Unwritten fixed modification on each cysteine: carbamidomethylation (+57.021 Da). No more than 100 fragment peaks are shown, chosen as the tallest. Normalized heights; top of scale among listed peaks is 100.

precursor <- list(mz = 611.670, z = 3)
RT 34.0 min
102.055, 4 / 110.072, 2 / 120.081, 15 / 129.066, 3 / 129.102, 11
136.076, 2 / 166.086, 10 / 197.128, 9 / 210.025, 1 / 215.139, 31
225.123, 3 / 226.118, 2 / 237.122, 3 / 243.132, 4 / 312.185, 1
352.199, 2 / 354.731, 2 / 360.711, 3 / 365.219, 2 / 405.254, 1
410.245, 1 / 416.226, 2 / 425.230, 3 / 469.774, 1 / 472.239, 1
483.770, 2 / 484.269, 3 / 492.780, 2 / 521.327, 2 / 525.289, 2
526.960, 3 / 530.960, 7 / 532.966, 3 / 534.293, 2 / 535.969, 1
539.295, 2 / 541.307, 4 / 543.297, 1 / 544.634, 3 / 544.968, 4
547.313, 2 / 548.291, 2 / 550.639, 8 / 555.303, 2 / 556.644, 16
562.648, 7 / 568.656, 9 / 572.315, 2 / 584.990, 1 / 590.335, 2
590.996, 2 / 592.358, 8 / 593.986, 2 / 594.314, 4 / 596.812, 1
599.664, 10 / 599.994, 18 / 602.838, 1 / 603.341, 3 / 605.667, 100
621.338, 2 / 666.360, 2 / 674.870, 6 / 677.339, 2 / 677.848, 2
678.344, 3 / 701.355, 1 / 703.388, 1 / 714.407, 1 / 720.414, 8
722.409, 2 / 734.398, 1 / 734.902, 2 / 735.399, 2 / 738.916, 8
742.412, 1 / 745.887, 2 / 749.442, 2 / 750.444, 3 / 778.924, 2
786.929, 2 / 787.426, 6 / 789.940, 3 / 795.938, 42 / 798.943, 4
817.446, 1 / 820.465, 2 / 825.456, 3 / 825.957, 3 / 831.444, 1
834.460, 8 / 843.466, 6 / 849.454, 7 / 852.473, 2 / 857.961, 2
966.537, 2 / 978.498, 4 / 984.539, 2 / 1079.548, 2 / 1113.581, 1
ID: EINKRITEEQARKAF
ID confidence: 0.99
Formula: C79H133N25O25
Calculated monoisotopic mass: 1831.9904 Da
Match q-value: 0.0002
Organism: Homo sapiens
Peaks accounted for:
y1	166.086
y2	237.122
y3	365.219
y4	521.327
y5	592.358
y6	720.414
y6++	360.711
y7	849.454
y7++	425.230
y8	978.498
y9	1079.548
y10++	596.812
y11++	674.870
y12++	738.916
y13++	795.938
y13+++	530.960
y14++	852.473
y14+++	568.656
b2	243.132
b8	984.539
b8++	492.780
b9	1113.581
b10++	621.338
b12++	734.902
b13++	798.943
b14++	834.460
y6-NH3	703.388
y6-NH3++	352.199
y7-H2O	831.444
y7-H2O++	416.226
y11-NH3++	666.360
y13-H2O++	786.929
y13-NH3++	787.426
y14-H2O++	843.466
b2-H2O	225.123
b5-H2O++	312.185
b8-H2O	966.537
b8-H2O++	483.770
b8-NH3++	484.269
b9-H2O++	548.291
b13-H2O++	789.940
b14-H2O++	825.456
b14-NH3++	825.957
a1	102.055
a2	215.139
p-H2O+++	605.667
immonium F	120.081
b12++ iso1	735.399

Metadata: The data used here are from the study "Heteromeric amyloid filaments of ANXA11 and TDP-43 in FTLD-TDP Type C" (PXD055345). The specimen is from Homo sapiens. Conditions of this sample: material: prefrontal cortex, sarkosyl-insoluble filament extract; clinical group: FTLD-TDP type C; extract: sarkosyl-insoluble, chymotrypsin digest; fraction: 3. Proteins were cut into peptides with chymotrypsin. Precursors were fragmented using HCD; instrument: Q Exactive Plus.